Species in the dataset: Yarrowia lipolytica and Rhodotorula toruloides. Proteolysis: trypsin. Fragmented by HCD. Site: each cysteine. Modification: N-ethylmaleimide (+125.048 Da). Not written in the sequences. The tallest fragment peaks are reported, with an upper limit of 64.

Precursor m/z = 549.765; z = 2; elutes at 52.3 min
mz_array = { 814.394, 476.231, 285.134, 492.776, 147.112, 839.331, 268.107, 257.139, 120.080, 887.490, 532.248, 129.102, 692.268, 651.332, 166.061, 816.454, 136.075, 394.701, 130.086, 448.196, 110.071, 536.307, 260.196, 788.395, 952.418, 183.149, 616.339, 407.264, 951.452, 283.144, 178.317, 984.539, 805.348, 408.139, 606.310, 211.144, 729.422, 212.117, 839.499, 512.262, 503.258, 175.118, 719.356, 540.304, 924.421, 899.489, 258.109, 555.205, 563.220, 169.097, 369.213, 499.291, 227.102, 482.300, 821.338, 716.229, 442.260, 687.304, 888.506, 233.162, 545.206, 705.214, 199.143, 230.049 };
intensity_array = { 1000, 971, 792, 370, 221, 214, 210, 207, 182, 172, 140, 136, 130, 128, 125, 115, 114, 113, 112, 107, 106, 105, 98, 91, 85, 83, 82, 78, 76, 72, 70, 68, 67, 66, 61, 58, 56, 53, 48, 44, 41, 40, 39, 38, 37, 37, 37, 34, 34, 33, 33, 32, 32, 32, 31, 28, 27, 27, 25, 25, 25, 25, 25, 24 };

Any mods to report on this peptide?
No, there is none to report.

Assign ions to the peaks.
147.112 (y1 +K), 260.196 (y2 +L), 407.264 (y3 +F), 536.307 (y4 +E), 651.332 (y5 +D), 814.394 (y6 +Y), 951.452 (y7 +H), 476.231 (y7^2), 285.134 (b2 +FH), 448.196 (b3 +Y), 563.220 (b4 +D), 692.268 (b5 +E), 839.331 (b6 +F), 952.418 (b7 +L), 129.102 (y1-H2O), 130.086 (y1-NH3), 545.206 (b4-H2O), 257.139 (a2), 924.421 (a7), 408.139 (int YDE), 555.205 (int YDEF), 110.071 (H immonium), 120.080 (F immonium), 136.075 (Y immonium)

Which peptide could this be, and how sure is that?
FHYDEFLK
Est. probability: 0.99
Not ruled out: -